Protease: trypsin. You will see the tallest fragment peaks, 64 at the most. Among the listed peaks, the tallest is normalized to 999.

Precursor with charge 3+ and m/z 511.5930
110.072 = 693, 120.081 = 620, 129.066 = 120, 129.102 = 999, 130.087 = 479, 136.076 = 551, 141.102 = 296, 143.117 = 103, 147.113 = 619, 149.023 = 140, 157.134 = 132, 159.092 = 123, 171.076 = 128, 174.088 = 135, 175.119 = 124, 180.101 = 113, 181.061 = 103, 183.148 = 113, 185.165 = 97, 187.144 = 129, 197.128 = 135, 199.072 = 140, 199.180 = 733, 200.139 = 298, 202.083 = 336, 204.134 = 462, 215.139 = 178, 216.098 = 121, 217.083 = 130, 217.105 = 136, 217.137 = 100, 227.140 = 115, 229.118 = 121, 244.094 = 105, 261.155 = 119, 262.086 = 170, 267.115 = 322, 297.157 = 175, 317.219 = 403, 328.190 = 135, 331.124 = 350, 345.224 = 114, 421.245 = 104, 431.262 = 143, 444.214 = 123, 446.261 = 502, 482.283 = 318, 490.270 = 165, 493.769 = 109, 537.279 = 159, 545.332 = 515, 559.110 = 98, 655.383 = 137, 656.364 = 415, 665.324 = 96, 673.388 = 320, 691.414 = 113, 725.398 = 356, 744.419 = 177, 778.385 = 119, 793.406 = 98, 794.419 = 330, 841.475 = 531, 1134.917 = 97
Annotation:
129.10 → y1-H2O
147.11 → y1
841.48 → y8
545.33 → y5
446.26 → y4
130.09 → y1-NH3
204.13 → y2
656.36 → y6-NH3
317.22 → y3
331.12 → b3
202.08 → b2
673.39 → y6
744.42 → y7
297.16 → int. PAQ
655.38 → y6-H2O
328.19 → y6-H2O^2+
174.09 → a2
444.21 → b4
421.25 → y8^2+
Rank 1: NSEIM(+15.99)TPAQVELGK (very strong)
Precursor mass error: +1.3 ppm | Explained intensity: 44% | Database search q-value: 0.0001 | Precursor neutral mass: 1531.757 Da | Residues the ladder does not order: N1-S2, M5-T6